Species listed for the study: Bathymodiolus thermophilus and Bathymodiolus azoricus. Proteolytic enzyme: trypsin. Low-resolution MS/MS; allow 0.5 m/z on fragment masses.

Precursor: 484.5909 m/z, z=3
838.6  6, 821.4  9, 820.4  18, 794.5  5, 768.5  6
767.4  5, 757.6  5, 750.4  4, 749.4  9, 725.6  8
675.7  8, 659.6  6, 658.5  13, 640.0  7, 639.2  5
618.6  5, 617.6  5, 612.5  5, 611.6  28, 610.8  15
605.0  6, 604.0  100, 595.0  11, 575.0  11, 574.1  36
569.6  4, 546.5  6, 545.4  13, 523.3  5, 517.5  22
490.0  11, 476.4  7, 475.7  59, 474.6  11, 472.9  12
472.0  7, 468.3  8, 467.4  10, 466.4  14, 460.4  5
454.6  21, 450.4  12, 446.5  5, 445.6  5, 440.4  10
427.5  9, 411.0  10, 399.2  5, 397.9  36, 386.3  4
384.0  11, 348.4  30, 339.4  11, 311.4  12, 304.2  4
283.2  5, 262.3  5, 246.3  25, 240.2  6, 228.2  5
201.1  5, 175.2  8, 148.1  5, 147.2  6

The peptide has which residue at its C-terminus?
K, lysine.

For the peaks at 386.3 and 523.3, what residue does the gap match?
The spacing of 137.0 matches histidine (H), whose residue mass is 137.1.

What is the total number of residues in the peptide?
13 residues long.

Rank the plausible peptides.
RNDHGDVIALDVK (high)

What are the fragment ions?
- y1 +K, 147.2
- y2 +V, 246.3
- y4 +LD, 474.6
- y5 +A, 545.4
- y6 +I, 658.5
- y7 +V, 757.6
- b3 +RND, 386.3
- b4 +H, 523.3
- b6++ +GD, 348.4
- b7 +V, 794.5
- b7++, 397.9
- b8++ +I, 454.6
- b9++ +A, 490.0
- b11++ +LD, 604.0
- y2-H2O, 228.2
- b6-H2O++, 339.4
- b11-H2O++, 595.0
- y6 13C, 659.6